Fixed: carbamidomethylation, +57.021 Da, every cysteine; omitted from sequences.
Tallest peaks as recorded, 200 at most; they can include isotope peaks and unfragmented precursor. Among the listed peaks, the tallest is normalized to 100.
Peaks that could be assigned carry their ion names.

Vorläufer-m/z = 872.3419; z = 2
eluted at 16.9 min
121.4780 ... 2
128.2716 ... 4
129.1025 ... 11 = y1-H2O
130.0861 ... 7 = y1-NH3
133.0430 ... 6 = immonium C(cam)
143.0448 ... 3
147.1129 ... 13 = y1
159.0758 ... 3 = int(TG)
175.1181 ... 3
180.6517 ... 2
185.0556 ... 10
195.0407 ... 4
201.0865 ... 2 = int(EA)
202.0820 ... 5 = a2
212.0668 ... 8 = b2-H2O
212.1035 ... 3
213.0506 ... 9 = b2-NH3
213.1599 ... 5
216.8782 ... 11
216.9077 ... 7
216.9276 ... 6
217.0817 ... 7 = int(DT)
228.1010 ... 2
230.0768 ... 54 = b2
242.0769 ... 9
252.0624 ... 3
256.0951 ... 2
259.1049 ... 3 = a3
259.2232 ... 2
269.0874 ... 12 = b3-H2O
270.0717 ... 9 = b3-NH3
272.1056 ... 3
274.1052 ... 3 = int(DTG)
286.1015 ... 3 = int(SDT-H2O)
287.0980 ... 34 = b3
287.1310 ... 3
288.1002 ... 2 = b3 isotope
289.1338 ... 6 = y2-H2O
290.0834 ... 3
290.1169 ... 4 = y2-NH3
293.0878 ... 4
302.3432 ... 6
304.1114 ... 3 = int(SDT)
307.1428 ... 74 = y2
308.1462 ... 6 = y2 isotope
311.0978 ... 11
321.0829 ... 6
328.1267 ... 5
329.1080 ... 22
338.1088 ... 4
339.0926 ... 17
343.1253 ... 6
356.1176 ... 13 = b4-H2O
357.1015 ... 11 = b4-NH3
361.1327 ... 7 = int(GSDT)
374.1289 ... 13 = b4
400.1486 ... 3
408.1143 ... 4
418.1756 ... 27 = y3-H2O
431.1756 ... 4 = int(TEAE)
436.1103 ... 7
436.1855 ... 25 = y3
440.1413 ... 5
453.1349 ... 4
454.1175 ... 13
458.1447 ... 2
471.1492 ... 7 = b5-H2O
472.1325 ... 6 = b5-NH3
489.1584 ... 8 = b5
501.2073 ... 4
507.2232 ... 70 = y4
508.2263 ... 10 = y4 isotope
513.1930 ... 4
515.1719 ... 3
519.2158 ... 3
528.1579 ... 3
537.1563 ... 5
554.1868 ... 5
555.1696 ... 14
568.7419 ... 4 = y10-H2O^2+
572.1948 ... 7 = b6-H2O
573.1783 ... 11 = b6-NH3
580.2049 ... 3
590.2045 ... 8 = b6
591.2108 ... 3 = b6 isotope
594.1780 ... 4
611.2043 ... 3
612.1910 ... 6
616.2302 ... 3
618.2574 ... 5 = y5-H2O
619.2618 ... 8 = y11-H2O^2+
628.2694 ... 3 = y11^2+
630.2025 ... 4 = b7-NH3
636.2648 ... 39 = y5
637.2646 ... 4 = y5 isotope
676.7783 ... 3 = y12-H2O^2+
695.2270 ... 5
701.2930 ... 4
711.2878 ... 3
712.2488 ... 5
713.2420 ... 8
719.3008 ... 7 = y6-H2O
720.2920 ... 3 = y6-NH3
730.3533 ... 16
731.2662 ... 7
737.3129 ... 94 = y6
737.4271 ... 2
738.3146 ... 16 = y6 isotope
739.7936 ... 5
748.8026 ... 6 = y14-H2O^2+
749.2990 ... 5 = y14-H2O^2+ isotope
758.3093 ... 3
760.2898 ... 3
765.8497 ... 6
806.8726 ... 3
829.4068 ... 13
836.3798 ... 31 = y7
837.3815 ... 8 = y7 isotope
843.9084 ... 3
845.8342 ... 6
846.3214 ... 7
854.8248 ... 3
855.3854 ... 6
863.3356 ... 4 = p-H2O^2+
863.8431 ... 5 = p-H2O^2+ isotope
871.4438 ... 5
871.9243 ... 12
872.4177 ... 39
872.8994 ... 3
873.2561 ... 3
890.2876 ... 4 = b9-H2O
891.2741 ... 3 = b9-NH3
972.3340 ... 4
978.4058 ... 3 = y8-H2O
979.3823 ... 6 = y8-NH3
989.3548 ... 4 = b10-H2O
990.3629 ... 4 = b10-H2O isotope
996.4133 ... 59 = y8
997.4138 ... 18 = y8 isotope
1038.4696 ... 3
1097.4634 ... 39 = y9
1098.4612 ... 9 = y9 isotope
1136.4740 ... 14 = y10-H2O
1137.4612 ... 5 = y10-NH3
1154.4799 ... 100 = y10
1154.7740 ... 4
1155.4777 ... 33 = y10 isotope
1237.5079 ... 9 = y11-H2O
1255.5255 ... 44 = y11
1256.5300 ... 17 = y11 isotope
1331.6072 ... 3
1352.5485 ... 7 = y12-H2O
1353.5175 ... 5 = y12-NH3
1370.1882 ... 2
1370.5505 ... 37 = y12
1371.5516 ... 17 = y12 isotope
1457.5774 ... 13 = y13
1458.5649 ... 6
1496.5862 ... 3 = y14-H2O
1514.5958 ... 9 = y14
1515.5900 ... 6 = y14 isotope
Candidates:
1. DNGSDTGTCVTEAECK - secure, 99%
Modified residues: only the fixed ones
Formula: C65H106N20O32S2
Calculated mass: 1742.6723 Da
Precursor mass error: -1.8 ppm
Intensity explained: 73%
Backbone bonds with an ion: 14 of 15
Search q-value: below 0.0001
Measured neutral mass: 1742.669 Da

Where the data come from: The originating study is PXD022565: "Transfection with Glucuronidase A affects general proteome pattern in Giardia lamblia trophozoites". Species: Giardia duodenalis assemblage B. Sample details: strain: WBC6; material: trophozoites; genotype: wild type (untransfected); medium: modified TYI-S-33. Protein cleavage by trypsin. Tandem mass spectra were obtained on Q Exactive HF by means of HCD fragmentation.